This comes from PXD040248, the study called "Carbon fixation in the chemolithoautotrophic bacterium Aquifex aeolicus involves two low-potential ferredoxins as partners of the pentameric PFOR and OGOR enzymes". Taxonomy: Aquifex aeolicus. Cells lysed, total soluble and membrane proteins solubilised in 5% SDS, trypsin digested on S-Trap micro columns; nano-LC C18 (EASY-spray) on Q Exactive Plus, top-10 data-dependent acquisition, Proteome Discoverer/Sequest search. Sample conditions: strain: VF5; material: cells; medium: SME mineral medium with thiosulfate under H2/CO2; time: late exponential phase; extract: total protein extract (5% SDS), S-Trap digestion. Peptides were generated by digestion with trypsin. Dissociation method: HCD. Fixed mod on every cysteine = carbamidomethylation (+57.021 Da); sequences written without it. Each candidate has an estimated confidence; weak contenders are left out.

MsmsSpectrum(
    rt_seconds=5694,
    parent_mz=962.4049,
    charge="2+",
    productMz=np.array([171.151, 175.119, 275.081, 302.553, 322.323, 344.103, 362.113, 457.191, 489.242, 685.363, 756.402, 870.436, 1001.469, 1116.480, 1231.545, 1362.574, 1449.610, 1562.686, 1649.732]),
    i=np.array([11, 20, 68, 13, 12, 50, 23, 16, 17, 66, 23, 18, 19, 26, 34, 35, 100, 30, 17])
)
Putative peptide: NCSISMDDMNAPVNAER (prob. 99%)
Modified residues: only the fixed ones
Formula: C74H122N24O30S3
Mass error: +1.6 ppm
Matched intensity: 90%
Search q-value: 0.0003
Protein: Hydrogenase large subunit (mbhL1, O66895)
Organism: Aquifex aeolicus
Neutral mass: 1922.795 Da
Cleavage: one end was not made by the enzyme
Residues the ladder does not order: N1-C2, P12-V13, N14-E16
Identified fragments: y1 = 175.119, b2 = 275.081, b3-H2O = 344.103, b3 = 362.113, b4-H2O = 457.191, y4 = 489.242, y6 = 685.363, y7 = 756.402, y8 = 870.436, y9 = 1001.469, y11 = 1231.545, y12 = 1362.574, y13 = 1449.610, y14 = 1562.686, y15 = 1649.732